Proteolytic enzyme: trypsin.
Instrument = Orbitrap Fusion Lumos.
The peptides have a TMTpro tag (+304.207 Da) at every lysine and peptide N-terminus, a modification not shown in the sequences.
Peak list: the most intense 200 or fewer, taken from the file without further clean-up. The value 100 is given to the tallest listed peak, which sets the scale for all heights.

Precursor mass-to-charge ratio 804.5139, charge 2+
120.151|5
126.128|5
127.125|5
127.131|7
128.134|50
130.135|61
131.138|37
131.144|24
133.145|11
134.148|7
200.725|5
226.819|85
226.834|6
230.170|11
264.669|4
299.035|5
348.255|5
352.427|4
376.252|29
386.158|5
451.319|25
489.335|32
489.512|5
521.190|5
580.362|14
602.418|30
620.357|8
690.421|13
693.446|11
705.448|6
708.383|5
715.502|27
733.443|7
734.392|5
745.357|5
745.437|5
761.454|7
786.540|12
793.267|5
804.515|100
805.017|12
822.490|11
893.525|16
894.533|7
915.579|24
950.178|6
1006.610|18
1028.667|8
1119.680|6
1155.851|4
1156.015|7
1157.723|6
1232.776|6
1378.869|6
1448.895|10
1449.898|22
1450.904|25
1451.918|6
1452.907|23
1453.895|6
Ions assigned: 804.515: precursor 2+, 130.135: reporter, 128.134: reporter, 131.138: reporter, 489.335: b2, 602.418: b3, 376.252: b1, 715.502: b4, 451.319: y1, 131.144: reporter, 915.579: b6, 1006.610: y6, 893.525: y5, 580.362: y2, 786.540: b5, 805.017: precursor 2+ isotope, 693.446: y3, 822.490: y4, 133.145: reporter, 1028.667: b7, 894.533: y5 isotope, 127.131: reporter, 134.148: reporter, 1232.776: y8, 348.255: a1, 126.128: reporter, 127.125: reporter
Call: ALILAELEK, probability 99%
Error: -1.4 ppm
Share of listed intensity explained: 64%
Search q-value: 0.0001
Stretches of unproven order: none